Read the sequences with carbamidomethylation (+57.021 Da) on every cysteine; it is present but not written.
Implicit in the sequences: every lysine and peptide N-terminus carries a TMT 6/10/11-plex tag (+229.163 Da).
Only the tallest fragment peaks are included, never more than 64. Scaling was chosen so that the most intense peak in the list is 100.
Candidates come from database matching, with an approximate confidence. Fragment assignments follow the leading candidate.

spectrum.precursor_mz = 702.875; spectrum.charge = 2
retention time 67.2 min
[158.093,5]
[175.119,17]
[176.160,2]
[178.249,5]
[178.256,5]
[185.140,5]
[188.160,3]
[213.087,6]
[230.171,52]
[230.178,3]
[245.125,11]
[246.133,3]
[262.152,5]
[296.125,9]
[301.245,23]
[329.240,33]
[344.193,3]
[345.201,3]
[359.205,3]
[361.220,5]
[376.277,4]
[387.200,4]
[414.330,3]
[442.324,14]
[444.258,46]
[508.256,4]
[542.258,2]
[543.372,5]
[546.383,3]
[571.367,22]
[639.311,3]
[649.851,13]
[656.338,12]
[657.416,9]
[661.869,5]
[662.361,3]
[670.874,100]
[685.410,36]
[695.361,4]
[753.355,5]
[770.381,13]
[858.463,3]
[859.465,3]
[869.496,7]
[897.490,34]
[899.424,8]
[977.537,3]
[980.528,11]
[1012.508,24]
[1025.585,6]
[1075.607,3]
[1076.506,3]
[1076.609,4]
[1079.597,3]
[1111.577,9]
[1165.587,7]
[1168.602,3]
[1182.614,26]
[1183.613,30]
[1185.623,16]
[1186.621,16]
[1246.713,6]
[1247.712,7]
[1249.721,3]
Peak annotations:
670.874  prec-CH4SO(2+)
230.171  intact tag
444.258  y4-CH4SO
685.410  b4
897.490  b6
329.240  b1
1012.508  y9-CH4SO
301.245  a1
571.367  b3
175.119  y1
442.324  b2
770.381  y7-CH4SO
656.338  y6-CH4SO
980.528  b7-CH4SO
245.125  y2-NH3
657.416  a4
899.424  y8-CH4SO
869.496  a6
361.220  y3
543.372  a3
262.152  y2
158.093  y1-NH3
508.256  y4
1079.597  b8-CH4SO
1076.506  y9
344.193  y3-NH3
414.330  a2
Possible sequences:
#1 VLENPDM[+15.9949]VSR	99%
PTMs: oxidation on M7
Theoretical neutral mass: 1403.7282 Da
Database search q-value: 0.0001
Protein's organism: Desulfitobacterium hafniense
Neutral mass: 1403.735 Da

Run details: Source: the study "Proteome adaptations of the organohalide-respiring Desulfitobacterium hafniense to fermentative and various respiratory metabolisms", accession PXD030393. Sample origin: Desulfitobacterium hafniense DCB-2. Sample details: strain: DCB-2; material: cells; extract: OFF-Gel peptide fraction; fraction: 01. The proteins underwent trypsin digestion. Fragmentation by HCD; spectra measured on Orbitrap Fusion Lumos.